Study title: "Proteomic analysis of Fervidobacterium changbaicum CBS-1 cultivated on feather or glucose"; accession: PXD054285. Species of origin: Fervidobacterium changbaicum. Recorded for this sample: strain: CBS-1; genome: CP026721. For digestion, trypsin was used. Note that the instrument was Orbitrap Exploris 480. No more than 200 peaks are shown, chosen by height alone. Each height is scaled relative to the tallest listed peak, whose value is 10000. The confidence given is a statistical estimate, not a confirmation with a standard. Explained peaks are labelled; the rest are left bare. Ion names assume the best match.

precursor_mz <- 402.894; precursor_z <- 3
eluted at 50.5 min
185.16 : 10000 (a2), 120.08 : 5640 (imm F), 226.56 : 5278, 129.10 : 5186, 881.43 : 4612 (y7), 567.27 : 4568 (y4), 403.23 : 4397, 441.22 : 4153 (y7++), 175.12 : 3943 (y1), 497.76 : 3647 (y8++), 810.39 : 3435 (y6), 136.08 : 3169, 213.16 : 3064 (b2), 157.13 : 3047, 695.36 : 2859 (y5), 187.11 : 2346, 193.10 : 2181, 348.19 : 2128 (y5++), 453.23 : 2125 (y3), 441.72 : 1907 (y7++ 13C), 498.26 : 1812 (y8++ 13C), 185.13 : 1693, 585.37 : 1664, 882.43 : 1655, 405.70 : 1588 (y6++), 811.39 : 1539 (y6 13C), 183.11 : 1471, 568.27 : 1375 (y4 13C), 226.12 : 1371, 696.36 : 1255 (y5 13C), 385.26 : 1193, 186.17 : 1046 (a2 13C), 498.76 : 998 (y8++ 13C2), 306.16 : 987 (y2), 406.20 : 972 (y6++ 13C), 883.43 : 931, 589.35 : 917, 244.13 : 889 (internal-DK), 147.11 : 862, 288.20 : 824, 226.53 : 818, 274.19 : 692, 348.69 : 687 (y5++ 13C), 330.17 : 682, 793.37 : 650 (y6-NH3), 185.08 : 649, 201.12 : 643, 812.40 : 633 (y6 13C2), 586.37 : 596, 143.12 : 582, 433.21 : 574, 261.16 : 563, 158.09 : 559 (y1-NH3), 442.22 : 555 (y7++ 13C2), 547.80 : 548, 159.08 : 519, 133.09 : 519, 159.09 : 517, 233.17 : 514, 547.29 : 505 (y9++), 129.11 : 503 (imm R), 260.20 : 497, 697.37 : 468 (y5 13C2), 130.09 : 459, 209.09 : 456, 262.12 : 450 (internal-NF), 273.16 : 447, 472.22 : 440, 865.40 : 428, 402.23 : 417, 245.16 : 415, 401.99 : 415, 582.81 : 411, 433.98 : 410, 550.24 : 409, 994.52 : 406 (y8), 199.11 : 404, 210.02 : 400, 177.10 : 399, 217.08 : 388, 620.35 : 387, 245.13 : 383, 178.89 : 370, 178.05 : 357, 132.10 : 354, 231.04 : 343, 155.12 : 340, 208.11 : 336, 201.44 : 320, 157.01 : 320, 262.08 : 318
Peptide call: LVLADKNFMR (confident, 99%)
Mods: none; Formula: C54H91N15O14S; Calculated monoisotopic mass: 1205.6591 Da; Backbone bonds with an ion: 9 of 9; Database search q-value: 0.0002; Measured neutral mass: 1205.660 Da; Stretches of unproven order: none